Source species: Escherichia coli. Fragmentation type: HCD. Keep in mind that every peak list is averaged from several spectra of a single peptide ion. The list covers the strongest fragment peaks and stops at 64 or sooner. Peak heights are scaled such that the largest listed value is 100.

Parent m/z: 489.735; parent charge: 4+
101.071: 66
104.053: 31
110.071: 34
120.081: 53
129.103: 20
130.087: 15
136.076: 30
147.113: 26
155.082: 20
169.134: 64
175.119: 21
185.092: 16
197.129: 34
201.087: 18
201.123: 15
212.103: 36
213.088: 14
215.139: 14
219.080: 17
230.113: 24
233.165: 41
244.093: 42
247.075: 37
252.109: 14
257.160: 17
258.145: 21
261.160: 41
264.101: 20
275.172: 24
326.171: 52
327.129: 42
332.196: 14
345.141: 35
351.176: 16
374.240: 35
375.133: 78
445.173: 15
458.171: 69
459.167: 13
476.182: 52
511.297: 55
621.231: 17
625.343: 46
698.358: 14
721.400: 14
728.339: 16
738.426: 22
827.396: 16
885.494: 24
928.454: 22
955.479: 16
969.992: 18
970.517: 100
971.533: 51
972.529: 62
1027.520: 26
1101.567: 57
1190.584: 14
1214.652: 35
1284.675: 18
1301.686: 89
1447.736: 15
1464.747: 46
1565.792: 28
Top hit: M[+15.9949]DQTYSLESFLNHVQK
Match confidence: 99%
Modified residues: oxidation on M1; Molecular formula: C85H130N22O29S; Bonds covered: 13 of 15; Source protein: NADP-specific glutamate dehydrogenase (gdhA, P00370); Location: 1-16; Protein's organism: Escherichia coli; Order not fixed by the main ion series: M1-Q3
Explained peaks:
m/z 101.071: Q immonium
m/z 104.053: M immonium
m/z 110.071: H immonium
m/z 120.081: F immonium
m/z 129.103: y1-H2O
m/z 130.087: y1-NH3
m/z 136.076: Y immonium
m/z 147.113: y1
m/z 257.160: y2-H2O
m/z 258.145: y2-NH3
m/z 275.172: y2
m/z 327.129: b3-CH4SO
m/z 345.141: internal-DQT
m/z 351.176: internal-NHV
m/z 374.240: y3
m/z 511.297: y4
m/z 625.343: y5
m/z 721.400: y6-NH3
m/z 738.426: y6
m/z 885.494: y7
m/z 972.529: y8
m/z 1101.567: y9
m/z 1214.652: y10
m/z 1301.686: y11
m/z 1464.747: y12
m/z 1565.792: y13